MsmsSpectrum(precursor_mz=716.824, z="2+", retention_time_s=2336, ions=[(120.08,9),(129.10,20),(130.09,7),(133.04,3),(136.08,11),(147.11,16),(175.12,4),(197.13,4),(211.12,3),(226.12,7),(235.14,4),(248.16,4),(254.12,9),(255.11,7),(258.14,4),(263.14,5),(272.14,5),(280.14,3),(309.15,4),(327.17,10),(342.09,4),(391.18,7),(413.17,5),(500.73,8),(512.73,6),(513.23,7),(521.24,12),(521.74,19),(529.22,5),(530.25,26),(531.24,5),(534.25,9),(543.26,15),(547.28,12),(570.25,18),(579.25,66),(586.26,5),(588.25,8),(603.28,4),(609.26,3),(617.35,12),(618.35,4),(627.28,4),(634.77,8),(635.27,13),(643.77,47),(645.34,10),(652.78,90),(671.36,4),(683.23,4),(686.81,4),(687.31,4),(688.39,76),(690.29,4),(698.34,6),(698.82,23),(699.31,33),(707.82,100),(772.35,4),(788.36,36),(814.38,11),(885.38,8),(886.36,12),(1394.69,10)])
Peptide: YVLPYPDRDEK, carrying a calcium ion in place of two protons (+37.947 Da) at an undetermined site
Posterior probability: 0.90
What each peak is: {"129.10": "y1-H2O", "130.09": "y1-NH3", "136.08": "imm Y", "147.11": "y1", "235.14": "a2", "258.14": "y2-H2O", "263.14": "b2", "272.14": "internal RD", "391.18": "y3", "512.73": "b8-H2O^2", "513.23": "b8-H2O^2 iso1", "521.74": "b8^2", "529.22": "y8^2", "547.28": "y4", "570.25": "b9-H2O^2", "579.25": "b9^2", "634.77": "b10-H2O^2", "635.27": "b10-H2O^2 iso1", "643.77": "b10^2", "683.23": "y5-NH3", "707.82": "parent-H2O^2", "886.36": "b7"}

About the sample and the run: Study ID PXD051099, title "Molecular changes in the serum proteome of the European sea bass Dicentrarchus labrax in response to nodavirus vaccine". Source organism: Dicentrarchus labrax. The sample: material: blood serum. The peptides result from digestion with trypsin. What were the spectra measured on? Orbitrap Exploris 480.